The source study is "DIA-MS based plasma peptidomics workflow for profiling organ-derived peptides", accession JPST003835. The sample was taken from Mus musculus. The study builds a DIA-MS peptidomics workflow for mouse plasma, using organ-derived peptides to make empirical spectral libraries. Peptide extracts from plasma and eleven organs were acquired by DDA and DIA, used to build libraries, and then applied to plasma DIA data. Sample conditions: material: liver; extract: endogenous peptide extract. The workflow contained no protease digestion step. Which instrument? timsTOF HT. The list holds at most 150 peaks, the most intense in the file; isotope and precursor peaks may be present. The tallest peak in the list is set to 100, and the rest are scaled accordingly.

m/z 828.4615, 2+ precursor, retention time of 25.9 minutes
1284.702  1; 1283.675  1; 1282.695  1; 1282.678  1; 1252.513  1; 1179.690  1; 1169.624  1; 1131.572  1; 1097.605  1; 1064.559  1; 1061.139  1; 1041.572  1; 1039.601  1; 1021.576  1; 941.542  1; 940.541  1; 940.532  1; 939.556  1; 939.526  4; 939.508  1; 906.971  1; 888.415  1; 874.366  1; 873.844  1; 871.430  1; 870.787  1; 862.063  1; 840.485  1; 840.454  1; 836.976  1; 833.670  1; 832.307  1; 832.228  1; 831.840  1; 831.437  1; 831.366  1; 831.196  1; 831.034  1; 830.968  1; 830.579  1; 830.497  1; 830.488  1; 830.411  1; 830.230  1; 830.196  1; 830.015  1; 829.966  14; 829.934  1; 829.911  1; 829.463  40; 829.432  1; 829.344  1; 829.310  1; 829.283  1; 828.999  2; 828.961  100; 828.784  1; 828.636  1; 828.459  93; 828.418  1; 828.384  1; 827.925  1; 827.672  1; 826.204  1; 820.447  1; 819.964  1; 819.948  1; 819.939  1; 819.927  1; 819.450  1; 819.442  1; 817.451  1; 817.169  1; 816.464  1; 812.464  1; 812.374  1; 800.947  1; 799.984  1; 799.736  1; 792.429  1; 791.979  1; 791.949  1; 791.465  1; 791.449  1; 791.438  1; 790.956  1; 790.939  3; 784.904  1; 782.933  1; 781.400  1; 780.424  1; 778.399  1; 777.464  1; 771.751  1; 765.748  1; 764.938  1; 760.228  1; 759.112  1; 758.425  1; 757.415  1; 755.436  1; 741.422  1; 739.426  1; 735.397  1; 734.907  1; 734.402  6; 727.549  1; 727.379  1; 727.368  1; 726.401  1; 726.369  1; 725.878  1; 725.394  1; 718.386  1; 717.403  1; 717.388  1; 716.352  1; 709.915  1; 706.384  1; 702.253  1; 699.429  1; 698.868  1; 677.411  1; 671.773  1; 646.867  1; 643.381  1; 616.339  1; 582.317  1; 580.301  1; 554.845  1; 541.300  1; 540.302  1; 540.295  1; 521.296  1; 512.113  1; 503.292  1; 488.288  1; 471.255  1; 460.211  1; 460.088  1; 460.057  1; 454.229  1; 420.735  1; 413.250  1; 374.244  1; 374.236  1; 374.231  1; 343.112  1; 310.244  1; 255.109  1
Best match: (+42.01)-SSSRPVALVTGANKGIG, almost certain, 99%
Mods: acetylation on the N-terminus
Formula: C70H122N22O24
Explained intensity: 63%
Cleavages seen: 10 of 16
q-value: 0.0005
From protein: Carbonyl reductase [NADPH] 1 (Cbr1, P48758)
Residues: 2-18
Measured neutral mass: 1654.908 Da
Order not fixed by the main ion series: S1-R4, P5-A7, K14-G15
Explained peaks: 374.24 (y4) | 488.29 (y5) | 616.34 (y7) | 717.39 (y8) | 816.46 (y9) | 460.21 (b4) | 727.37 (b7) | 840.45 (b8) | 420.74 (b8^2+) | 939.53 (b9) | 1097.61 (b11) | 1282.68 (b13) | 734.40 (b15^2+) | 790.94 (b16^2+) | 471.26 (y5-NH3) | 1179.69 (y13-NH3) | 755.44 (y16-NH3^2+) | 540.30 (b11-H2O^2+) | 725.39 (b15-H2O^2+) | 725.88 (b15-NH3^2+) | 812.46 (a8) | 819.45 (prec-H2O^2+) | 819.95 (prec-NH3^2+) | 828.46 (prec^2+) | 413.25 (int(NKGI)) | 718.39 (y8 isotope) | 734.91 (b15^2+ isotope) | 791.44 (b16^2+ isotope) | 820.45 (prec-NH3^2+ isotope) | 828.96 (prec^2+ isotope) | 940.53 (b9 isotope) | 941.54 (b9 2nd isotope) | 1283.68 (b13 isotope)